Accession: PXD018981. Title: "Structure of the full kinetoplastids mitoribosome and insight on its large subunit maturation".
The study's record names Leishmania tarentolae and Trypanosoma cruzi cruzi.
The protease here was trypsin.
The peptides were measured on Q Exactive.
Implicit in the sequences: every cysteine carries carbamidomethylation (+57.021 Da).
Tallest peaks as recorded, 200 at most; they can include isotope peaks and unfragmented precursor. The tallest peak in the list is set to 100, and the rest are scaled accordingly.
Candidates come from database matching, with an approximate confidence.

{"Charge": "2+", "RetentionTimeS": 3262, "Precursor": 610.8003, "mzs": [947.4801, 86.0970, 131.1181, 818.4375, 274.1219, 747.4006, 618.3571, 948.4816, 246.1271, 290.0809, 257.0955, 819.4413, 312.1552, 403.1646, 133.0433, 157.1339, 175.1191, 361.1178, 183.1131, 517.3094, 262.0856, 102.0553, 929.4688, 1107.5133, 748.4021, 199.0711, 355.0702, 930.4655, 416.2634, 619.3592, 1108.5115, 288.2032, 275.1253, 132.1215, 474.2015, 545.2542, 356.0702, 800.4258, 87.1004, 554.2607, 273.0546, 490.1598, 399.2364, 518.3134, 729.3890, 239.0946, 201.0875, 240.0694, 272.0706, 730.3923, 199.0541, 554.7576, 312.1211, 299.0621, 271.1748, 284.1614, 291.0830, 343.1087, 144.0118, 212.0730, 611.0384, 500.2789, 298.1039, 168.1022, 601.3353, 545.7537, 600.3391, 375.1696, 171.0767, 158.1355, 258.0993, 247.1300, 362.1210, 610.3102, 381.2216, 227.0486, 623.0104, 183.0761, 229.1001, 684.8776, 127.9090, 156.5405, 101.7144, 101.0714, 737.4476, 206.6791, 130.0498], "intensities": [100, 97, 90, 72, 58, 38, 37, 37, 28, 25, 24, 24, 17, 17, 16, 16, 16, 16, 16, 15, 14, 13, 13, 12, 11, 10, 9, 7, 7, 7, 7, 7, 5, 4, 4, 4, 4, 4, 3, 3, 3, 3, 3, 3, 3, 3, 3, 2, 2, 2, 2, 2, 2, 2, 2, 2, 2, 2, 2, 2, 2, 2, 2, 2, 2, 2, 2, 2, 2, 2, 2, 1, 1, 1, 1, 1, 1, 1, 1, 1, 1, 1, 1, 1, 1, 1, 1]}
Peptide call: LCEAETTQLR, probability 99%
Mass error: -0.5 ppm; Share of listed intensity explained: 76%; Bonds covered: 9 of 9; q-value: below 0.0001; Protein match: Uncharacterized protein (LtaPh_2108900, A0A640KGJ5); Residues whose order the peaks leave open: none
Matched peaks: Imm-L/I at 86.0970, Imm-L/I isotope at 87.1004, Imm-Q at 101.0714, Imm-E at 102.0553, Imm-C(cam) at 133.0433, y1 at 175.1191, int(EA-H2O) at 183.0761, int(EA) at 201.0875, a2 at 246.1271, a2 isotope at 247.1300, int(CE-CO) at 262.0856, y2-NH3 at 271.1748, int(CE-H2O) at 272.0706, b2 at 274.1219, b2 isotope at 275.1253, y2 at 288.2032, int(CE) at 290.0809, int(CE) isotope at 291.0830, int(CEA-H2O) at 343.1087, int(CEA) at 361.1178, int(CEA) isotope at 362.1210, a3 at 375.1696, y3-NH3 at 399.2364, b3 at 403.1646, y3 at 416.2634, b4 at 474.2015, int(CEAE) at 490.1598, y4-NH3 at 500.2789, y4 at 517.3094, y4 isotope at 518.3134, y9-H2O++ at 545.2542, y9-H2O++ isotope at 545.7537, y9++ at 554.2607, y9++ isotope at 554.7576, y5-NH3 at 601.3353, y5 at 618.3571, y5 isotope at 619.3592, y6-H2O at 729.3890, y6-H2O isotope at 730.3923, y6 at 747.4006, y6 isotope at 748.4021, y7-H2O at 800.4258, y7 at 818.4375, y7 isotope at 819.4413, y8-H2O at 929.4688, y8-H2O isotope at 930.4655, y8 at 947.4801, y8 isotope at 948.4816, y9 at 1107.5133, y9 isotope at 1108.5115